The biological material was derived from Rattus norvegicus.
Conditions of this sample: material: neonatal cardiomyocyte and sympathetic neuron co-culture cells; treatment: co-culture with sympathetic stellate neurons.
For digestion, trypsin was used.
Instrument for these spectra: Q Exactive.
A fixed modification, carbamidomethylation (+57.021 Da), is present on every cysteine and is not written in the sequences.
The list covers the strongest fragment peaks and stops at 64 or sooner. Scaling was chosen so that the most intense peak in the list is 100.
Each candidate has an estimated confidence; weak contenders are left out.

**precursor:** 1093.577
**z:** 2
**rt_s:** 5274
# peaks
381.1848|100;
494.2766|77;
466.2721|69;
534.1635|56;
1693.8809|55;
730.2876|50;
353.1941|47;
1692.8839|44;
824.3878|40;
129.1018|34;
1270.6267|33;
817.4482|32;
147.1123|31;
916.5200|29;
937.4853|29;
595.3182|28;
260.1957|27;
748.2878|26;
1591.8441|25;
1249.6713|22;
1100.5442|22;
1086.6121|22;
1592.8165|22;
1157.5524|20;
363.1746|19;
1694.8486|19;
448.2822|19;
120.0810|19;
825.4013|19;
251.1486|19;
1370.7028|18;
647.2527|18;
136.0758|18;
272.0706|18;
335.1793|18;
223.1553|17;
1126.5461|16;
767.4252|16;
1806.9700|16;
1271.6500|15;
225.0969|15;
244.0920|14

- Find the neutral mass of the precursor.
  The calculation (m/z − 1.00728) × 2 returns 2185.139 Da.

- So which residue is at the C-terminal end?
  Lysine (K)

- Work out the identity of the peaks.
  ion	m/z
y_1 +K	147.11
y_2 +I	260.20
y_7	817.45
y_8 +V	916.52
y_10 +GI	1086.61
y_11 +Y	1249.67
y_15	1591.84
y_16 +T	1692.88
b_4	381.18
b_5 +I	494.28
b_6 +T	595.32
b_9 +GGD	824.39
b_10 +I	937.49
b_11 +Y	1100.54
b_12 +G	1157.55
b_13 +I	1270.63
b_4-H2O	363.17
a_2	129.10
a_4	353.19
internal HI-CO	223.16
internal SH	225.10
internal NE	244.09
internal HI	251.15
imm(Y)	136.08
y_16 13C	1693.88

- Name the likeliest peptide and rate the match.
  VGSHITGGDIYGIVNENSLIK (confidence 99%)

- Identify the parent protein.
  V-type proton ATPase catalytic subunit A (Atp6v1a, A0A1W2Q641), residues 189 to 209.